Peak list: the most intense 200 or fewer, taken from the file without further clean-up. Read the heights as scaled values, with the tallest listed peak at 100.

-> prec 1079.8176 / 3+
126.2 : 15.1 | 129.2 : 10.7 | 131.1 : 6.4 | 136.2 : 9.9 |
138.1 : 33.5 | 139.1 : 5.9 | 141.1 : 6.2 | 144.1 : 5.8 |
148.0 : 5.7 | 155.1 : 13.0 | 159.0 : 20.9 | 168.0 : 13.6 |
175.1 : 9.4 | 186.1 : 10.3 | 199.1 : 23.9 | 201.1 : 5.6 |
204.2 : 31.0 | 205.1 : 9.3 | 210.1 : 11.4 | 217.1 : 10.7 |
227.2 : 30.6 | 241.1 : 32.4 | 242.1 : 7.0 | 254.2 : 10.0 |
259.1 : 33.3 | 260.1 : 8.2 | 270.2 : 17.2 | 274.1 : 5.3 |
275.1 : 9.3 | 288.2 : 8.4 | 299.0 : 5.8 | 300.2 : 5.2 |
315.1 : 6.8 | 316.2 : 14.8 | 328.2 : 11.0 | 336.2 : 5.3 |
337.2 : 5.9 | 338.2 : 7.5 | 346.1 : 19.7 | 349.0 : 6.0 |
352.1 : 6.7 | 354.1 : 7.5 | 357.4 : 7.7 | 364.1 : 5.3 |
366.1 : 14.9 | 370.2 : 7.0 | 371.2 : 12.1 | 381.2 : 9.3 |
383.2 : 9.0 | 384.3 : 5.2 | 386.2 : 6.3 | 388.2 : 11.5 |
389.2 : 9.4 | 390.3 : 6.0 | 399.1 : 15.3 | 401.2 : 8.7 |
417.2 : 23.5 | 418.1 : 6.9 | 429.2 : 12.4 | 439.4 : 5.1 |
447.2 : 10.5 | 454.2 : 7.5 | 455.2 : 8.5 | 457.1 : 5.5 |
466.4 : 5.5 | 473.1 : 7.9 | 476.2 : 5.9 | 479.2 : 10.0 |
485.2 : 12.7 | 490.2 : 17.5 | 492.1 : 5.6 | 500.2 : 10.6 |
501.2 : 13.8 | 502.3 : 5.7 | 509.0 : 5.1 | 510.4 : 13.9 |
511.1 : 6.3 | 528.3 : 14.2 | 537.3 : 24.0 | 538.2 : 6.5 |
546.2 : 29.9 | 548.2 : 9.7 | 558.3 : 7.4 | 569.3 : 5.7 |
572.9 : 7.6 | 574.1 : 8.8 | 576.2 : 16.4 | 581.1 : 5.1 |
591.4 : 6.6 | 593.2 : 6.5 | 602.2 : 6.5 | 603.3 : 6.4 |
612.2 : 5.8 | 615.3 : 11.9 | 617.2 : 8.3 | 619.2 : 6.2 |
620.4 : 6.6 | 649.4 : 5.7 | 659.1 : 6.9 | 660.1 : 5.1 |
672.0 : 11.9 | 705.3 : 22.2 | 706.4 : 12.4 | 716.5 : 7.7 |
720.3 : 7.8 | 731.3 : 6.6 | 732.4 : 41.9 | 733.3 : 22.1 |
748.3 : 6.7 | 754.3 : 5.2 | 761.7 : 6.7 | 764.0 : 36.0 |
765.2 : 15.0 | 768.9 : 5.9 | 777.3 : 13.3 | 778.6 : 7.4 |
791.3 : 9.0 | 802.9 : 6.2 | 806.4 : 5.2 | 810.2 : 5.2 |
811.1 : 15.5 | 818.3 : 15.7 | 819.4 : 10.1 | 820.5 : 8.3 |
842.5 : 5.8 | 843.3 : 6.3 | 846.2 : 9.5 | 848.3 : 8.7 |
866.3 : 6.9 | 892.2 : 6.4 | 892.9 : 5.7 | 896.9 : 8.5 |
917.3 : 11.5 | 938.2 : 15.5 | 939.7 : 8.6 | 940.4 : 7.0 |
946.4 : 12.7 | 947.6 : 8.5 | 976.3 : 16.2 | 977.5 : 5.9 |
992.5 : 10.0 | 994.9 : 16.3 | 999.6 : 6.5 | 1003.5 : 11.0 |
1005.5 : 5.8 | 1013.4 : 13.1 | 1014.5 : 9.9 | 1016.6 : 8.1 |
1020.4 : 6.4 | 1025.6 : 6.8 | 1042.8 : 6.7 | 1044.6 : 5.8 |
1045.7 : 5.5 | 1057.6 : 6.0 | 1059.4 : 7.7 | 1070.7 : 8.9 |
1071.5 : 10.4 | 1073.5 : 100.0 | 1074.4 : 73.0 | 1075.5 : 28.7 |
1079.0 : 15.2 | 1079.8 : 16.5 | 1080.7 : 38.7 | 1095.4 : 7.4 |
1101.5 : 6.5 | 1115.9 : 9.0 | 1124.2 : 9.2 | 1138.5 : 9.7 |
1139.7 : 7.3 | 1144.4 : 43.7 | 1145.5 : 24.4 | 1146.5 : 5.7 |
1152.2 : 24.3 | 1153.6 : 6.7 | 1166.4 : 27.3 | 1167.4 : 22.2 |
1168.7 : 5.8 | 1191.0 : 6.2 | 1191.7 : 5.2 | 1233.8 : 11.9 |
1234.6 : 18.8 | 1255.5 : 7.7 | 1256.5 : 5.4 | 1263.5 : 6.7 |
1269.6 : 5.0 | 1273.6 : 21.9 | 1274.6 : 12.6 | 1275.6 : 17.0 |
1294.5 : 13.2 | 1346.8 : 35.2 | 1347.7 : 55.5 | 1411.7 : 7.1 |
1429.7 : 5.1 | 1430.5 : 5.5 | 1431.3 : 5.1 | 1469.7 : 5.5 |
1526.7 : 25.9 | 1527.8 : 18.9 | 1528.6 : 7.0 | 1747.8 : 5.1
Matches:
1) ASEEEPEYGEEIKGYPGVQ[Deamidated]APEDLEWER, 95%
Modified residues: deamidation on Q19
Theoretical neutral mass: 3236.4310 Da
Error: +0.0 ppm
Matched intensity: 31%
Source protein: Secretogranin-1 (CHGB, P05060)
Stretches of unproven order: A1-E3, P6-E7, K13-Y15, G17-V18, E22-D23, W26-E27
Fragment matches: {"131.1": "a2", "136.2": "Y immonium", "141.1": "b2-H2O", "175.1": "y1", "288.2": "b3", "399.1": "b4-H2O", "417.2": "b4", "418.1": "b4 13C", "473.1": "y3-NH3", "490.2": "y3", "537.3": "y8 2+", "546.2": "b5", "619.2": "y4", "732.4": "y5", "733.3": "y5 13C", "754.3": "b7-H2O", "764.0": "y13 2+", "938.2": "y16 2+", "976.3": "y7", "977.5": "y7 13C", "992.5": "b9", "994.9": "y17 2+", "1073.5": "y8", "1074.4": "y8 13C", "1144.4": "y9", "1145.5": "y9 13C", "1152.2": "y20 2+", "1233.8": "y21 2+", "1255.5": "y10-H2O", "1256.5": "y10-H2O 13C", "1273.6": "y10", "1274.6": "y10 13C", "1346.8": "y23 2+", "1429.7": "y12", "1430.5": "y12 13C", "1526.7": "y13", "1527.8": "y13 13C"}

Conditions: The sample comes from Homo sapiens. The study asks whether pregnancy-related proteins in cerebrospinal fluid are associated with preeclampsia. CSF collected at spinal anesthesia from preeclamptic women, normotensive pregnant women and non-pregnant women was compared by label-free proteomics. Sample details: material: cerebrospinal fluid. Cleaved with trypsin. Fragmentation by HCD; spectra measured on Orbitrap Fusion Lumos. Low-resolution MS/MS; allow 0.5 m/z on fragment masses.